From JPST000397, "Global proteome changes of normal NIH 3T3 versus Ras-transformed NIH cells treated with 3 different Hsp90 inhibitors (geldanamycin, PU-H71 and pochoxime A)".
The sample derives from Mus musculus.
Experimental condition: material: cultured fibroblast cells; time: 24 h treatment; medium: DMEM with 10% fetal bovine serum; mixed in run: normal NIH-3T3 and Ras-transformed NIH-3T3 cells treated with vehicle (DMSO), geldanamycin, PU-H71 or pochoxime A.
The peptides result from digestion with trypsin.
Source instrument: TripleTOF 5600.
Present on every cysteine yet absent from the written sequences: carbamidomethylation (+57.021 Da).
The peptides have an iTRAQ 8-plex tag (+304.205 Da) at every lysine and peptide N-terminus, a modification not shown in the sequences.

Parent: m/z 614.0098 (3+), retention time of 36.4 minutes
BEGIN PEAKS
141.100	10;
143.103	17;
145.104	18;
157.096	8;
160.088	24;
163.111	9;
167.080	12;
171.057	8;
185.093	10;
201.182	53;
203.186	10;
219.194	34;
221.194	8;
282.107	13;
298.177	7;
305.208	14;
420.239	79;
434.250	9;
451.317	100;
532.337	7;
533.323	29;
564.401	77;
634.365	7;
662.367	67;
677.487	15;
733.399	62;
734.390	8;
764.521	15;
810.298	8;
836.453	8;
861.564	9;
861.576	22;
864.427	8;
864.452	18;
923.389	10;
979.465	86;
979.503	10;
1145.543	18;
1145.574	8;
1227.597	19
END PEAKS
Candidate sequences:
* DIEAMDPSILK: 0.90
Modified residues: only the fixed ones; Molecular formula: C67[13C]14H138N18[15N]2O25S; Precursor mass error: -10.7 ppm; Bonds covered: 10 of 10; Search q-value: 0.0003; From protein: Vesicle-fusing ATPase (Nsf, P46460); Position in protein: 151-161; Species: Mus musculus
Fragment matches: 451.317: y1; 979.465: b6; 420.239: b1; 564.401: y2; 662.367: b3; 733.399: b4; 533.323: b2; 861.576: y5; 864.452: b5; 1145.543: b8-H2O; 677.487: y3; 764.521: y4; 167.080: int. PS-H2O; 185.093: int. PS; 836.453: a5; 157.096: int. PS-CO; 298.177: int. PSI; 634.365: a3